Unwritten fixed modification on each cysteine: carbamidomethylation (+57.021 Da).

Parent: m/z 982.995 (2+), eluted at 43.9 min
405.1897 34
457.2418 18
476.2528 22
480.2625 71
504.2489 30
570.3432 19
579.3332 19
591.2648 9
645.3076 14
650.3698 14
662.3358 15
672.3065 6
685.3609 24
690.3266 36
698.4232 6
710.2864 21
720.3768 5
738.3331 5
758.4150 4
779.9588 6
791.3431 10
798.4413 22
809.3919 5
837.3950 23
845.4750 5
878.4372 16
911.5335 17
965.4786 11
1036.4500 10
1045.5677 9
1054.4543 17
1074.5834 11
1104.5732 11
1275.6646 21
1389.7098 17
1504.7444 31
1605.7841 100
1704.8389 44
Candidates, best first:
1) PYVTDNSNYIIDLYFK (prob. 90%)
Modified residues: none
Theoretical neutral mass: 1963.9567 Da
Intensity explained: 45%
Bonds covered: 10 of 15
Measured neutral mass: 1963.975 Da
Residues the ladder does not order: P1-Y2, S7-N8, D12-L13, Y14-K16
Marked peaks:
m/z 457.2418: y3
m/z 672.3065: b6-H2O
m/z 685.3609: y5
m/z 798.4413: y6
m/z 911.5335: y7
m/z 1036.4500: b9-H2O
m/z 1054.4543: b9
m/z 1074.5834: y8
m/z 1275.6646: y10
m/z 1389.7098: y11
m/z 1504.7444: y12
m/z 1605.7841: y13
m/z 1704.8389: y14

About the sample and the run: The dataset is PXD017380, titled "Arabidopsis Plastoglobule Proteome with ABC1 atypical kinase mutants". organism=Arabidopsis thaliana. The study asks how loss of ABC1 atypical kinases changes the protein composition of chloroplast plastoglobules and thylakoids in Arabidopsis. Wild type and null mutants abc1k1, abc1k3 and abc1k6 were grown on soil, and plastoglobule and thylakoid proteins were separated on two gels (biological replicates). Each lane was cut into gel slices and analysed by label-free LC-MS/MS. Sample conditions: strain: Col-0; time: 2.5 weeks growth; medium: soil, 16 hour photoperiod. Digestion: trypsin. Instrument for these spectra: Q Exactive.